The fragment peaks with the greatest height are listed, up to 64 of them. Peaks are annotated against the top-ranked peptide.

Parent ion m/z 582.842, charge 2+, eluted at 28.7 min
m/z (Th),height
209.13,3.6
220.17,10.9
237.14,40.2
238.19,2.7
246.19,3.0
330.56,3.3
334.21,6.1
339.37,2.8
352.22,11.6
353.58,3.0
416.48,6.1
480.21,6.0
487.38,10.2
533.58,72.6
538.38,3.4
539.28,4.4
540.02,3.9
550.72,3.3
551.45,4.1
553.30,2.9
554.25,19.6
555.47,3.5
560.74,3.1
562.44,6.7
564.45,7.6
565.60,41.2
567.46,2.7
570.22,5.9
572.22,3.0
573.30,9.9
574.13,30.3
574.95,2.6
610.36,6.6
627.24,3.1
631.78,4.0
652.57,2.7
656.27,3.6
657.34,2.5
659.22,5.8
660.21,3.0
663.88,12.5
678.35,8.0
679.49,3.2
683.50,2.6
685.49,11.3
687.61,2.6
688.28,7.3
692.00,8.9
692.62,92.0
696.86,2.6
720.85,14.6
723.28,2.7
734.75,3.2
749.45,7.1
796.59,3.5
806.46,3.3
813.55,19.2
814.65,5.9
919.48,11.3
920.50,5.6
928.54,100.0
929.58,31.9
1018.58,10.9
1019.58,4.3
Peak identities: 209.13 -> a2, 220.17 -> b2-NH3, 237.14 -> b2, 246.19 -> y2, 334.21 -> b3-H2O, 352.22 -> b3, 480.21 -> b4, 487.38 -> y5, 533.58 -> y10(2+), 574.13 -> precursor-H2O(2+), 678.35 -> b6, 679.49 -> b6+i, 685.49 -> y7, 749.45 -> b7, 796.59 -> y8-NH3, 806.46 -> b8, 813.55 -> y8, 814.65 -> y8+i, 919.48 -> b9, 920.50 -> b9+i, 928.54 -> y9, 929.58 -> y9+i, 1018.58 -> b10, 1019.58 -> b10+i
Proposed peptide: VHDQVVAGLVK
Chance of being right: 99%
PTMs: none | Matched intensity: 56% | Cleavages seen: 9 of 10 | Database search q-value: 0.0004 | Precursor neutral mass: 1163.669 Da

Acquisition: The origin of the sample is Magallana gigas. Experimental condition: material: gill mitochondria. Enzyme used for proteolysis: trypsin. Precursors were fragmented using CID. Fragment tolerance: 0.5 m/z.